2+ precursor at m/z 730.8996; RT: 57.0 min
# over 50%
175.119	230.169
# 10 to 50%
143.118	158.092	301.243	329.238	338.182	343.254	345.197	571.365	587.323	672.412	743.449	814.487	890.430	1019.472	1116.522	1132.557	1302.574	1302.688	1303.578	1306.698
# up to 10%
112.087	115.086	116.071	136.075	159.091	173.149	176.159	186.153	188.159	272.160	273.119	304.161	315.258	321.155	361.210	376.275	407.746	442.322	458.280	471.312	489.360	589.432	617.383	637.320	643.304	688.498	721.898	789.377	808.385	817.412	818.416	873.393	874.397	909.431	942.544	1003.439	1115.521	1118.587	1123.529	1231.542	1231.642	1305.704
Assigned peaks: 175.12 (y1) | 789.38 (y8) | 890.43 (y9) | 1019.47 (y10) | 1132.56 (y11) | 329.24 (b1) | 442.32 (b2) | 571.37 (b3) | 672.41 (b4) | 743.45 (b5) | 814.49 (b6) | 942.54 (b7) | 158.09 (y1-NH3) | 273.12 (y2-NH3) | 1115.52 (y11-NH3) | 301.24 (a1) | 721.90 (p-H2O^2+) | 112.09 (imm. R-NH3) | 230.17 (intact tag)
Top hit: (+229.16)-VLETAAQAASDR
Est. probability: 0.99
Other candidates: none close
PTMs: a TMT 6/10/11-plex tag on the N-terminus
Chemical formula: C58[13C]4H106N17[15N]O22
Share of listed intensity explained: 49%
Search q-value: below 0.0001
Protein: Pericentrin-like protein, isoform F (Plp, Q400N2)
Observed mass: 1459.785 Da

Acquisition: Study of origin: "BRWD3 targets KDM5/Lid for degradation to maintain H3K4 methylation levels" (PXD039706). The biological source of the sample is Drosophila melanogaster. Sample details: material: embryos; time: 18-24 h after egg laying; extract: anti-HA immunoprecipitation; mixed conditions: BRWD3-HA IP and Oregon-R control IP, 3 replicates each. Proteins were proteolysed with trypsin. Acquired on Orbitrap Fusion with HCD.